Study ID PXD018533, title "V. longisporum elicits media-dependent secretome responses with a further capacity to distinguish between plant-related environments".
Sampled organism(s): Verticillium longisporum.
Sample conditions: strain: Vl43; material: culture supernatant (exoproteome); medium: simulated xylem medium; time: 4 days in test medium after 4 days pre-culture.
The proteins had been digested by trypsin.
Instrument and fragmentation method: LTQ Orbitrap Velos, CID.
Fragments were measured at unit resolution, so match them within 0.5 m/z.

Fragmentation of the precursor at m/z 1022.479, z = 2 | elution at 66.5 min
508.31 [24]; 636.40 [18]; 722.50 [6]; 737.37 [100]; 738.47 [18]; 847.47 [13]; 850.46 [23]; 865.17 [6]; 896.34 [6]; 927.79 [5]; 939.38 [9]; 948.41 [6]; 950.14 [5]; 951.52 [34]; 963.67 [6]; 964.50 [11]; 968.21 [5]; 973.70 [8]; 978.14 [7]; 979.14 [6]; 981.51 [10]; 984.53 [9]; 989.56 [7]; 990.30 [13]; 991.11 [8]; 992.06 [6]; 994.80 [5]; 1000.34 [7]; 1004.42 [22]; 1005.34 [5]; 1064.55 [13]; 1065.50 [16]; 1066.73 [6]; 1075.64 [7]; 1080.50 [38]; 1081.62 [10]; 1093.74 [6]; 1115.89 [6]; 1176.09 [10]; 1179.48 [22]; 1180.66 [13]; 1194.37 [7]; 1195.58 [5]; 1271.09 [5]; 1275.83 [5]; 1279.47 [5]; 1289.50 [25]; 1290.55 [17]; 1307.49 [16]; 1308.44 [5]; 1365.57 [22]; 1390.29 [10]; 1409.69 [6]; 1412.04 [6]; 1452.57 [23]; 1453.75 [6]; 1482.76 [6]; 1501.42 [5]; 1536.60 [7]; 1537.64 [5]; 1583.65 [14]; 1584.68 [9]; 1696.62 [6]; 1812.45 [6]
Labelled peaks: 508.31 -> y_4 | 636.40 -> y_5 | 737.37 -> y_6 | 850.46 -> y_7 | 951.52 -> y_8 | 1080.50 -> y_9 | 1179.48 -> y_10 | 1365.57 -> y_11 | 1452.57 -> y_12 | 1583.65 -> y_13 | 964.50 -> b_8 | 1093.74 -> b_9 | 1307.49 -> b_11 | 1536.60 -> b_13 | 847.47 -> b_7-H2O | 1075.64 -> b_9-H2O | 1289.50 -> b_11-H2O | 1065.50 -> a_9 | 738.47 -> y_6 isotope | 1081.62 -> y_9 isotope | 1180.66 -> y_10 isotope | 1290.55 -> b_11-H2O isotope | 1308.44 -> b_11 isotope | 1453.75 -> y_12 isotope | 1537.64 -> b_13 isotope | 1584.68 -> y_13 isotope
Proposed peptide: M[Oxidation]SLIMSWVETITQEM[Oxidation]GR
Assignment confidence: leaning
Alternative assignments: MSLIM[Oxidation]SWVETITQEM[Oxidation]GR, doubtful
Measured neutral mass: 2042.943 Da